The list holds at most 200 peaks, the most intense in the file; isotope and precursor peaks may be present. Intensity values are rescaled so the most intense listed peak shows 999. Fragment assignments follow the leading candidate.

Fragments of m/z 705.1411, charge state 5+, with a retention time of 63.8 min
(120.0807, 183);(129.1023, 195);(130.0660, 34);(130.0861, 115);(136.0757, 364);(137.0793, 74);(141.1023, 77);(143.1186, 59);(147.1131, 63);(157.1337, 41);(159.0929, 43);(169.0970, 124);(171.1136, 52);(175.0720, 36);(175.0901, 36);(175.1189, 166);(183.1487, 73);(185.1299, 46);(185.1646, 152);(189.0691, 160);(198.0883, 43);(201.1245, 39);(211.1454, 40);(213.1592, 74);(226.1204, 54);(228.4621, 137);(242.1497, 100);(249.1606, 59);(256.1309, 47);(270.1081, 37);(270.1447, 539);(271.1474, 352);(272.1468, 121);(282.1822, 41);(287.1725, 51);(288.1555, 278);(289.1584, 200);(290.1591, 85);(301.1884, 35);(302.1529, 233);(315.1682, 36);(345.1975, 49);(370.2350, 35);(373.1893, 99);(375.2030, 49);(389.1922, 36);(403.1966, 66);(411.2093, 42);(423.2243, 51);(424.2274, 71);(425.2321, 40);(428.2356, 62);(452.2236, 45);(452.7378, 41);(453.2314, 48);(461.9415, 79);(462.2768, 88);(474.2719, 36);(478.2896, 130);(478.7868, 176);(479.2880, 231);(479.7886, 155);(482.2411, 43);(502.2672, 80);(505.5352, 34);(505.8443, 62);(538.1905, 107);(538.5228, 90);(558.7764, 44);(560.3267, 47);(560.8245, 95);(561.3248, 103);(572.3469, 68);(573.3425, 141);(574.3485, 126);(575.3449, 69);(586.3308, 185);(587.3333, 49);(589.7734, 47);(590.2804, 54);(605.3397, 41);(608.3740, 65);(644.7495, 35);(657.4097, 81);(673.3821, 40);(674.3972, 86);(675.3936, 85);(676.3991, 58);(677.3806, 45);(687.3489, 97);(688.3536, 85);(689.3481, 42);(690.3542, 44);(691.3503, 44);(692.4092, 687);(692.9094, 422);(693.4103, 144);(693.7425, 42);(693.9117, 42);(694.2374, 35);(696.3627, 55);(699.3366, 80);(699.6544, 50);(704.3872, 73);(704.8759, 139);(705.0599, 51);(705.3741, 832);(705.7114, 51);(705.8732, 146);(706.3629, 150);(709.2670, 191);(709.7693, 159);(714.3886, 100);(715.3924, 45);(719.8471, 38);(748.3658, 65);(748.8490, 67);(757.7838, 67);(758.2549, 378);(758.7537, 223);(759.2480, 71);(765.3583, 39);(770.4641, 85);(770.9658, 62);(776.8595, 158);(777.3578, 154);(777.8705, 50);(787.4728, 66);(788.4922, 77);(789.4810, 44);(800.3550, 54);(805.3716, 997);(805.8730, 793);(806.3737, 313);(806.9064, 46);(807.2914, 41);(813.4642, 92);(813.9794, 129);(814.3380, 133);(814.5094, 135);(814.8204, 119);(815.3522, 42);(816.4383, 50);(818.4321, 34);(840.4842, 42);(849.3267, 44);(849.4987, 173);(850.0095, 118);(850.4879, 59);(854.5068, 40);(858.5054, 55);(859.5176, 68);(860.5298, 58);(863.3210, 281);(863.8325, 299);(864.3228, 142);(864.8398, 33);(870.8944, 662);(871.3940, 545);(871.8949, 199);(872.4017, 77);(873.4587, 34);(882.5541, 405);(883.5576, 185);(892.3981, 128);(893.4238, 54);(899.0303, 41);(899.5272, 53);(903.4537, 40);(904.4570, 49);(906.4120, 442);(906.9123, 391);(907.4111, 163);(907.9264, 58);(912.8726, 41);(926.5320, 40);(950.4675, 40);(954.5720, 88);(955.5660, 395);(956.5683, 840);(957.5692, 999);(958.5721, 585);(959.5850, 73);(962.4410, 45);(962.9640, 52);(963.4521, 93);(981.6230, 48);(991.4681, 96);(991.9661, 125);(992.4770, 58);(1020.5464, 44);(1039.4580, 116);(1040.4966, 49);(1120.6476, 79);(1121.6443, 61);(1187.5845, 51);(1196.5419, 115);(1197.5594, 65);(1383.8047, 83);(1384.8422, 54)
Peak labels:
| m/z | ion |
|---|---|
| 120.0807 | imm(F) |
| 175.1189 | y1 |
| 189.0691 | b2 |
| 226.1204 | int GPA |
| 242.1497 | int ALG |
| 282.1822 | int PAL |
| 302.1529 | int MGL |
| 373.1893 | int MGLA |
| 452.7378 | y7(2+) |
| 719.8471 | y13(2+) |
| 748.3658 | y6 |
| 776.8595 | y15(2+) |
| 777.3578 | y15(2+) iso1 |
| 805.3716 | y16(2+) |
| 805.8730 | y16(2+) iso1 |
| 806.3737 | y16(2+) iso2 |
| 870.8944 | y17(2+) |
| 871.3940 | y17(2+) iso1 |
| 871.8949 | y17(2+) iso2 |
| 872.4017 | y17(2+) iso3 |
| 904.4570 | y7 |
| 906.4120 | y18(2+) |
| 906.9123 | y18(2+) iso1 |
| 907.4111 | y18(2+) iso2 |
| 962.9640 | y19(2+) |
| 991.4681 | y20(2+) |
| 991.9661 | y20(2+) iso1 |
Possible sequences:
- MGPAMGPALGAGIERMGLAMGGGGGASFDRAIEMER (0.90)
PTMs: none
Molecular formula: C146H241N45O46S5
Precursor mass error: +5.3 ppm
Cleavages seen: 11 of 35

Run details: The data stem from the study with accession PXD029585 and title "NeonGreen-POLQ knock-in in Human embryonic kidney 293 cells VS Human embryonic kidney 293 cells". Source species: Homo sapiens. Pull-down of endogenously NeonGreen-tagged DNA polymerase theta (Polθ) from nuclear extracts of HEK-293T knock-in cells to identify its binding partners, compared with the same beads incubated in extracts of untagged parental HEK cells. The study addresses how Polθ repairs DNA double-strand breaks in mitosis and interacts with homologous recombination proteins; three independent experiments were analysed. Recorded for this sample: strain: HEK-293T; material: nuclear extract; extract: mNeonGreen-Trap immunoprecipitation. Proteins were subjected to digestion with trypsin. Acquired on Orbitrap Exploris 480 with HCD.